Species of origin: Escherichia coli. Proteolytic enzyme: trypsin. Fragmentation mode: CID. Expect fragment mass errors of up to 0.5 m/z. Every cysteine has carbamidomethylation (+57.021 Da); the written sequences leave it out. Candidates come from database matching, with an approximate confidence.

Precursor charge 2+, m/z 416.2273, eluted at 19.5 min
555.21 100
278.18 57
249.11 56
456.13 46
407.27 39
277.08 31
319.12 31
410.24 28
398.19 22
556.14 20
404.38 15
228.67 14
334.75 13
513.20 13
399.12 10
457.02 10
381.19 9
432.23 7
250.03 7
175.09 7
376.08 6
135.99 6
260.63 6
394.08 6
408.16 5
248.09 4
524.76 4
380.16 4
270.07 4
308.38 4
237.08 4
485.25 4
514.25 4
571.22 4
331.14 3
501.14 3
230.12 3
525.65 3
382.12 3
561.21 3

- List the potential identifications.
    YIVHGSR (confident, 98%)

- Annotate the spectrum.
  555.21 (y5), 278.18 (y5(2+)), 249.11 (a2), 456.13 (y4), 407.27 (precursor-H2O(2+)), 277.08 (b2), 319.12 (y3), 556.14 (y5 M+1), 228.67 (y4(2+)), 334.75 (y6(2+)), 513.20 (b4), 457.02 (y4 M+1), 175.09 (y1), 376.08 (b3), 485.25 (a4), 514.25 (b4 M+1)

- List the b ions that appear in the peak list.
  b2, b3 and b4.

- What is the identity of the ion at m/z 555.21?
  The ion y5 gives the peak at m/z 555.21; it corresponds to the last 5 residues (VHGSR), charge 1+.

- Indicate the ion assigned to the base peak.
  The peak at m/z 555.21 comes from y5, that is, the last 5 residues (VHGSR), charge 1+.

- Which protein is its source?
  Uncharacterized oxidoreductase YdgJ (ydgJ, P77376), residues 238 to 244.